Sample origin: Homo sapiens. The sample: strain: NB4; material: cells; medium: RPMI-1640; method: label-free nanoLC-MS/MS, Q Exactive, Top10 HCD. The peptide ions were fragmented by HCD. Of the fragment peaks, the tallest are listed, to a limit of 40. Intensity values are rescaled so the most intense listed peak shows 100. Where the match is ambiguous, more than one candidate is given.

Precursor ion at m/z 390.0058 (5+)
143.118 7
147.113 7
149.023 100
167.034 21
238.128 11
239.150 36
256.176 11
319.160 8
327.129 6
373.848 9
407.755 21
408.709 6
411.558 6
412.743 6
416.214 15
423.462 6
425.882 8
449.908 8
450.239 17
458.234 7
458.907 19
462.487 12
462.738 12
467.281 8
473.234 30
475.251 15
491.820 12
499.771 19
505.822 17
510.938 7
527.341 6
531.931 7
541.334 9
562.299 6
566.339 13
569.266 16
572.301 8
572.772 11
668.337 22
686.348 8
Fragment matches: y1 +K at 147.113 | y3 +GD at 319.160 | y4 +P at 416.214 | y5 +G at 473.234 | y6 +V at 572.301 | y7 +N at 686.348 | y11++ at 572.772 | y16+++ at 531.931 | b2 +VR at 256.176 | b6 at 566.339 | b11++ at 562.299 | b13+++ +HN at 458.907 | b15+++ +VG at 510.938 | y7-H2O at 668.337 | b2-NH3 at 239.150 | b5-NH3 at 450.239 | internal GPGD at 327.129
ID: VRPGGVVHSFSHNVGPGDK
Est. probability: 0.99
Modified residues: none; Formula: C85H132N28O25; Monoisotopic mass: 1944.9918 Da; Mass error: +0.4 ppm; Protein's organism: Homo sapiens; Observed mass: 1944.993 Da; Order not fixed by the main ion series: V1-R2, G4-V6, V7-H8, S9-S11, G17-D18